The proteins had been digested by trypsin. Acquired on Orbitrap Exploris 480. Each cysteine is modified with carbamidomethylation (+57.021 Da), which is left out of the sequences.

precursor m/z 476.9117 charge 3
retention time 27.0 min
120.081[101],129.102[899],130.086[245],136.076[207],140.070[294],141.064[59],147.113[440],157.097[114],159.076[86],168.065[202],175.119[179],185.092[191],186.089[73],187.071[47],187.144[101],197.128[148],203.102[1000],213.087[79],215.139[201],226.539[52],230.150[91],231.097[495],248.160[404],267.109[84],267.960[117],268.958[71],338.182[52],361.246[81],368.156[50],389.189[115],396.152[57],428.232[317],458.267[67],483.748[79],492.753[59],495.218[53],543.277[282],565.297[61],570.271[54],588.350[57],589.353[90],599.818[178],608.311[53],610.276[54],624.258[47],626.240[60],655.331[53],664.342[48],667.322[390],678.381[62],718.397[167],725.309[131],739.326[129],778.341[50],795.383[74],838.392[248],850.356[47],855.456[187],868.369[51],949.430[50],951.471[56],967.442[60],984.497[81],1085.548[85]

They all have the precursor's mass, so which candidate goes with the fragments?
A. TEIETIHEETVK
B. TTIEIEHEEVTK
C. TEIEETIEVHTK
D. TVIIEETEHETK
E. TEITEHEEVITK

TEITEHEEVITK, listed as E. b and y ions matched to peaks: 8 for A, 6 for B, 7 for C, 3 for D and 14 for E.

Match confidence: 99%
What each peak is:
| m/z | ion |
|---|---|
| 129.102 | y1-H2O |
| 130.086 | y1-NH3 |
| 147.113 | y1 |
| 187.144 | internal IT-CO |
| 197.128 | internal IT-H2O |
| 203.102 | a2 |
| 213.087 | b2-H2O |
| 215.139 | internal IT |
| 230.150 | y2-H2O |
| 231.097 | b2 |
| 248.160 | y2 |
| 267.109 | internal EH |
| 361.246 | y3 |
| 368.156 | internal TEH |
| 396.152 | internal EHE |
| 428.232 | y7(2+) |
| 483.748 | y8-H2O(2+) |
| 492.753 | y8(2+) |
| 495.218 | internal HEEV |
| 543.277 | y9(2+) |
| 589.353 | y5 |
| 599.818 | y10(2+) |
| 655.331 | y11-H2O(2+) |
| 664.342 | y11(2+) |
| 718.397 | y6 |
| 855.456 | y7 |
| 984.497 | y8 |
| 1085.548 | y9 |